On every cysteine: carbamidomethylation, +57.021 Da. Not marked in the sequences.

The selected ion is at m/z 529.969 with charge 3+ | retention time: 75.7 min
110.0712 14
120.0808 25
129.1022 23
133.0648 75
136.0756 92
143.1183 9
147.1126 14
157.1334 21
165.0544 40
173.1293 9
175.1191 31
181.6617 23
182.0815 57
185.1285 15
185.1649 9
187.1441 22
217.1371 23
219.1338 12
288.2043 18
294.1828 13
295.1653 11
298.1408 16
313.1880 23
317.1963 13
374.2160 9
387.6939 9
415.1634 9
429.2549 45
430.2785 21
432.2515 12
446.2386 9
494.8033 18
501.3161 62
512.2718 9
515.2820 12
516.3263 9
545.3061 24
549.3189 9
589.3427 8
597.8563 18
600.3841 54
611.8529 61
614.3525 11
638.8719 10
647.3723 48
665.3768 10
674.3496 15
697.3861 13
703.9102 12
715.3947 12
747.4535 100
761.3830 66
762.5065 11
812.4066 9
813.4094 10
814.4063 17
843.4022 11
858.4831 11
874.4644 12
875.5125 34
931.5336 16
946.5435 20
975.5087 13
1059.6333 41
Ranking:
  KPIRPVAPEAYALY [99%]
Intensity explained: 26%; Cleavages seen: 7 of 13; Organism: Mycobacterium tuberculosis; Neutral mass: 1586.885 Da; Cleavage: one end was not made by the enzyme; Residues the ladder does not order: K1-A7
Explained peaks:
- 136.08: immonium Y
- 611.85: b11^2+
- 182.08: y1
- 647.37: b12^2+
- 1059.63: b10
- 430.28: b8^2+
- 494.80: b9^2+
- 298.14: APE internal
- 703.91: b13^2+
- 295.17: y2
- 762.51: b7

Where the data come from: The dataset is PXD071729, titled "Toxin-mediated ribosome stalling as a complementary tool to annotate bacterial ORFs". The sample was taken from Mycobacterium tuberculosis H37Rv. Proteins were cut into peptides with trypsin. Instrument: Orbitrap Eclipse.